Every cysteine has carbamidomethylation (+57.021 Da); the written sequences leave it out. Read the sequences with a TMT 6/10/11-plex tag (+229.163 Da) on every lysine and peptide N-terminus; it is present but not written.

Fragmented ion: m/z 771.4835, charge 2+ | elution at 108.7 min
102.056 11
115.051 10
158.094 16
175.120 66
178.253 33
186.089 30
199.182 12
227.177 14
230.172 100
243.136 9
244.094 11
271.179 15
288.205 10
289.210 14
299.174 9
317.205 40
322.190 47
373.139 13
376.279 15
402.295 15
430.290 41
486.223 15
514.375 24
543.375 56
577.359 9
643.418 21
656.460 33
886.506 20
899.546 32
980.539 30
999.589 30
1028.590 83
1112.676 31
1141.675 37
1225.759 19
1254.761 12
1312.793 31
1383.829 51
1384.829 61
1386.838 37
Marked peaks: 175.120: y1, 288.205: y2, 514.375: y4, 643.418: y5, 886.506: y7, 999.589: y8, 1112.676: y9, 1225.759: y10, 317.205: b1, 430.290: b2, 543.375: b3, 656.460: b4, 899.546: b6, 1028.590: b7, 1141.675: b8, 1254.761: b9, 158.094: y1-NH3, 271.179: y2-NH3, 289.210: a1, 402.295: a2, 199.182: LL-CO internal, 227.177: LL internal, 243.136: EI internal, 244.094: NE internal, 373.139: NEE internal, 486.223: LNEE internal, 102.056: imm E, 230.172: whole tag
Putative peptide: SLLLNEEIILR
Certainty: very strong
Competing matches: none
Chemical formula: C67[13C]4H125N16[15N]O20; Calculated monoisotopic mass: 1540.9391 Da; Precursor error: +8.6 ppm; Matched intensity: 69%; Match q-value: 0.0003

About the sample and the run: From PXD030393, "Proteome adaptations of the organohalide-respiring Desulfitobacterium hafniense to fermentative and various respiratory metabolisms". The sample material stems from Desulfitobacterium hafniense DCB-2. Desulfitobacterium hafniense strain DCB-2 was grown in six conditions (pyruvate fermentation and five respiratory combinations of electron donors: pyruvate, lactate, H2; and acceptors: fumarate, the organohalide 3-chloro-4-hydroxyphenylacetate) to identify proteins linked to each energy metabolism. Triplicate cultures (18 samples) were split over two TMT10plex sets with a pooled bridge channel, each set fractionated into 12 OFF-Gel fractions. Conditions of this sample: strain: DCB-2; material: cells; extract: OFF-Gel peptide fraction; fraction: 02. The digest was prepared with trypsin. How were the spectra acquired? On Orbitrap Fusion Lumos, using HCD.